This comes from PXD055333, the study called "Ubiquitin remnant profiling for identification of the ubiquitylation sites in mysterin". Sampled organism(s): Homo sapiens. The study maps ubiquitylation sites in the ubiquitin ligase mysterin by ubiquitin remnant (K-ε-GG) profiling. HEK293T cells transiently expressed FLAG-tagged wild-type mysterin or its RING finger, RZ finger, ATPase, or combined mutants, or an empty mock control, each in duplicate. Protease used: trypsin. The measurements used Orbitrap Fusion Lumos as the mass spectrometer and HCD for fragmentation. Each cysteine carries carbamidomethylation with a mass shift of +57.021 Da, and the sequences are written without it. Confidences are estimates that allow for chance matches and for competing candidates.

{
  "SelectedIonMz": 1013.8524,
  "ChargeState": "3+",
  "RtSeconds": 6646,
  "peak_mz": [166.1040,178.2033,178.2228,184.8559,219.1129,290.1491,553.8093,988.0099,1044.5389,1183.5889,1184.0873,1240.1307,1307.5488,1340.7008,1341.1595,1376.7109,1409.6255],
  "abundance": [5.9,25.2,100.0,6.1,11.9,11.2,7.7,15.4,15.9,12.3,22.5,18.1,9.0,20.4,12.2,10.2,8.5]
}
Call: AFAASLLDYIGSQAQYLHTFMAITHAAK (90%)
Theoretical neutral mass: 3038.5324 Da; Explained intensity: 41%; Backbone bonds with an ion: 7 of 27; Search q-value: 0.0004; Protein match: DnaJ homolog subfamily C member 13 (DNAJC13, O75165); Position in protein: 1709-1736; Species: Homo sapiens; Measured neutral mass: 3038.535 Da; Order not fixed by the main ion series: A1-F2, A4-L6, D8-Y9, G11-Y16, L17-K28
Matched peaks:
1340.70 → y12
988.01 → y18++
1044.54 → y19++
1183.59 → y21++
1240.13 → y22++
219.11 → b2
290.15 → b3
1184.09 → y21++ iso1